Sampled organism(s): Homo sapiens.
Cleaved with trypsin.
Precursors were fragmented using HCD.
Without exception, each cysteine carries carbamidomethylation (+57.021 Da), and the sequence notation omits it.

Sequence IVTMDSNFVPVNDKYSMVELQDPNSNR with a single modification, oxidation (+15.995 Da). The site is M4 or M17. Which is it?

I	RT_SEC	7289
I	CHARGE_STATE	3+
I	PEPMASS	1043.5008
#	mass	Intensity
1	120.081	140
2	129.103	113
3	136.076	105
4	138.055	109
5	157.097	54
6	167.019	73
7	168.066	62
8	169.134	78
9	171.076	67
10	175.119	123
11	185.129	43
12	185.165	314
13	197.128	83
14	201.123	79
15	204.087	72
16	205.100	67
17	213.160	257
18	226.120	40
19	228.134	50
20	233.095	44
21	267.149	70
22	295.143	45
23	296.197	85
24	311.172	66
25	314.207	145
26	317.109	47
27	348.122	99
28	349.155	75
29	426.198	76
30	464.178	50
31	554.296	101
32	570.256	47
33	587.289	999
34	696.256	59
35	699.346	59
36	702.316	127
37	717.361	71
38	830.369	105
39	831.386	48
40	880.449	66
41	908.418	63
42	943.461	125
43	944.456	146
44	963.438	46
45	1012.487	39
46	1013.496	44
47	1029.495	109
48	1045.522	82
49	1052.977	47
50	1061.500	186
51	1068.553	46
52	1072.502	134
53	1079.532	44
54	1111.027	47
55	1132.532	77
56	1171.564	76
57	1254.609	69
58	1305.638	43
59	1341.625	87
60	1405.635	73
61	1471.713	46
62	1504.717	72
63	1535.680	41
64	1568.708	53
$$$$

The modification sits at M17, so the peptide is IVTMDSNFVPVNDKYSM[Oxidation]VELQDPNSNR. The assignment to M17 agrees with b8 at 908.418, y18(2+) at 1061.500 and y12 at 1405.635, while the assignment to M4 does not.

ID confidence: high
Marked peaks: y1 = 175.119 | y5 = 587.289 | y6 = 702.316 | y7 = 830.369 | y8 = 943.461 | y9 = 1072.502 | y10 = 1171.564 | y12 = 1405.635 | y13 = 1568.708 | y16(2+) = 963.438 | y18(2+) = 1061.500 | y19(2+) = 1111.027 | b2 = 213.160 | b3 = 314.207 | b8 = 908.418 | y5-17 = 570.256 | y11-64 = 1254.609 | y18-64(2+) = 1029.495 | y18-17(2+) = 1052.977 | b3-18 = 296.197 | a2 = 185.165 | VP-28 internal = 169.134 | VP internal = 197.128 | VT internal = 201.123 | TM-28 internal = 205.100 | TM internal = 233.095 | PVN internal = 311.172 | DSN internal = 317.109 | TMD internal = 348.122 | PVND internal = 426.198 | DSNF internal = 464.178 | PVNDK internal = 554.296 | PVNDKY internal = 717.361 | imm(F) = 120.081 | imm(Y) = 136.076 | y8 iso1 = 944.456